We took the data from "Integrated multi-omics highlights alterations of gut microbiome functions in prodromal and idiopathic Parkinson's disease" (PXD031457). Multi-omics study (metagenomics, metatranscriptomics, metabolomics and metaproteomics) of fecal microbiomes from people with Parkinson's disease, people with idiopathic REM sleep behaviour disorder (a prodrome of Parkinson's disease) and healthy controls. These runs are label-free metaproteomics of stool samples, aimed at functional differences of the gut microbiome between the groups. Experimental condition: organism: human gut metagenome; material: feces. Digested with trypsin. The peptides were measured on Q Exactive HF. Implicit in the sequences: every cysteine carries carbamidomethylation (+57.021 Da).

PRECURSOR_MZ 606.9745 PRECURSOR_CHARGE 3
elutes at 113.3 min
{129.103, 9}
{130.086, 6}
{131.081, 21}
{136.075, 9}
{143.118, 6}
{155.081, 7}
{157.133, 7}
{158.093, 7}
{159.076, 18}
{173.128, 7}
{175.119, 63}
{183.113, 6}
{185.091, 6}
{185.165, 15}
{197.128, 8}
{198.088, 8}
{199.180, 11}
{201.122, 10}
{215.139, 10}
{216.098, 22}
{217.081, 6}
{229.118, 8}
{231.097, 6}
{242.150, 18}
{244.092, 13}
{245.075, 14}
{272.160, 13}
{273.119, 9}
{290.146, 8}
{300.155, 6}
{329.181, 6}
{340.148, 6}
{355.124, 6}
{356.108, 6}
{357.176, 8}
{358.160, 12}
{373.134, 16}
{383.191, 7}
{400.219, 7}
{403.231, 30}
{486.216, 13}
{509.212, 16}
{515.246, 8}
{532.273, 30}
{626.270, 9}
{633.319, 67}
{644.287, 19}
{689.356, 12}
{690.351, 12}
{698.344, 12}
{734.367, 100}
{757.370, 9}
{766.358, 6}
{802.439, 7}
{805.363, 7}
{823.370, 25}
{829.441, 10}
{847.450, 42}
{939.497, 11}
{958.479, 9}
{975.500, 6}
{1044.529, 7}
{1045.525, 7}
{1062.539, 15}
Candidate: SAIQDEISQLTTEIDR, 99%
Modifications: none | Error: +0.5 ppm | Explained intensity: 78% | Backbone bonds with an ion: 14 of 15 | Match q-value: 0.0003 | Precursor neutral mass: 1817.902 Da
Assignments: 131.081 a(2); 158.093 y(1)-NH3; 159.076 b(2); 173.128 int(IS-CO); 175.119 y(1); 183.113 int(IS-H2O); 197.128 int(LT-H2O); 198.088 int(SQ-H2O); 201.122 int(IS); 215.139 int(LT); 216.098 int(SQ); 217.081 int(DE-CO); 229.118 int(ID); 231.097 int(TE); 242.150 int(IQ); 244.092 int(QD); 245.075 int(DE); 272.160 b(3); 273.119 y(2)-NH3; 290.146 y(2); 329.181 int(ISQ); 340.148 int(DEI-H2O); 355.124 int(QDE-H2O); 357.176 int(IQD); 358.160 int(DEI); 373.134 int(QDE); 383.191 b(4)-NH3; 400.219 b(4); 403.231 y(3); 486.216 int(IQDE); 515.246 b(5); 532.273 y(4); 633.319 y(5); 644.287 b(6); 734.367 y(6); 757.370 b(7); 829.441 y(7)-H2O; 847.450 y(7); 958.479 y(8)-NH3; 975.500 y(8); 1044.529 y(9)-H2O; 1045.525 y(9)-NH3; 1062.539 y(9)